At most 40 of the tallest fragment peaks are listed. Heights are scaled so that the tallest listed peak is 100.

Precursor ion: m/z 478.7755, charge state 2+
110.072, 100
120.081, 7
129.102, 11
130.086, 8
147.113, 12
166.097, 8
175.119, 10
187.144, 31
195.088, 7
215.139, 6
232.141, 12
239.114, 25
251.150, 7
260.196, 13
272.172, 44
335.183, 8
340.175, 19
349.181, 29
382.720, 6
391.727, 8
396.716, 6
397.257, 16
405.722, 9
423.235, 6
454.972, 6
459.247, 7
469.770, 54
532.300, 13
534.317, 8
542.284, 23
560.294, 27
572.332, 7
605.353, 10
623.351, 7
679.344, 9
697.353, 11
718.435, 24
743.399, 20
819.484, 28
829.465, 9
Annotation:
147.113  y1 +K
260.196  y2 +L
397.257  y3 +H
534.317  y4 +H
605.353  y5 +A
718.435  y6 +L
819.484  y7 +T
239.114  b2 +HT
423.235  b4 +LA
560.294  b5 +H
697.353  b6 +H
349.181  b6++
405.722  b7++ +L
129.102  y1-H2O
130.086  y1-NH3
542.284  b5-H2O
679.344  b6-H2O
340.175  b6-H2O++
396.716  b7-H2O++
532.300  a5
469.770  p-H2O++
187.144  int TL-CO
215.139  int TL
251.150  int HL
459.247  int LAHH
110.072  imm H
Peptide: HTLAHHLK (0.99)
Mods: none
Molecular formula: C43H69N15O10
Intensity explained: 76%
Backbone bonds with an ion: 7 of 7
Species: Homo sapiens
Precursor neutral mass: 955.536 Da
Residues the ladder does not order: none

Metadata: The sample was taken from Homo sapiens. Fragmented using HCD.